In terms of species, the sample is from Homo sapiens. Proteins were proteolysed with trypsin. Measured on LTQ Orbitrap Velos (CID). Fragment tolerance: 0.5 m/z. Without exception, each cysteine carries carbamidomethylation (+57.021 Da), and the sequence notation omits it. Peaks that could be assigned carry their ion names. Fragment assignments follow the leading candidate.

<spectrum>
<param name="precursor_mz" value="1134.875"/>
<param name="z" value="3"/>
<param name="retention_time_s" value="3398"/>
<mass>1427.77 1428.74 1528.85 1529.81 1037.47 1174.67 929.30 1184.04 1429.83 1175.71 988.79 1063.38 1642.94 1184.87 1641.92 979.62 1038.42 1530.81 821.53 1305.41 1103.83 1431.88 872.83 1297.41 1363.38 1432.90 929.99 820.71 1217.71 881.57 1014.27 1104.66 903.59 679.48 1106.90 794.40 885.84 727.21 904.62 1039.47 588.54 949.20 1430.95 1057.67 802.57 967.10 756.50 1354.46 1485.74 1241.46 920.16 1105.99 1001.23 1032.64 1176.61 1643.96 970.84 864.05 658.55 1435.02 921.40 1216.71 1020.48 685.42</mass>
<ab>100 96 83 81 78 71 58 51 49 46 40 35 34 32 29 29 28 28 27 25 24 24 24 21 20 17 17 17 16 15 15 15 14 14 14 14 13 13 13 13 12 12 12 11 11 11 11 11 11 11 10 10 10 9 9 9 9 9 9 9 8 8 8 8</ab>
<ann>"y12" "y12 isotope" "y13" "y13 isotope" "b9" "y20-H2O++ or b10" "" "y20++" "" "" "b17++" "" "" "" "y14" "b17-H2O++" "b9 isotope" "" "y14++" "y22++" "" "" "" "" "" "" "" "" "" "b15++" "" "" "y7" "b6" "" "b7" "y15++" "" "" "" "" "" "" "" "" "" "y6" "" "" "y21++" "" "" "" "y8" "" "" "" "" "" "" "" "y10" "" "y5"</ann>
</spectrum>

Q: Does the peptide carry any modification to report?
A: None to report.

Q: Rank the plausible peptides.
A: TDTSHHDQDHPTFNKITPNLAEFAFSLYR (0.99)

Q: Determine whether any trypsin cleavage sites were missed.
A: Yes, 1: after K15.

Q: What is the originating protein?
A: Alpha-1-antitrypsin (SERPINA1, P01009), residues 35 to 63.

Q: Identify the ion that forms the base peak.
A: The peak at m/z 1427.77 is the ion y12, which here means the last 12 residues (PNLAEFAFSLYR), charge 1+.

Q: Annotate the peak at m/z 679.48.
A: You are looking at b6 at m/z 679.48, which corresponds to the first 6 residues (TDTSHH), charge 1+.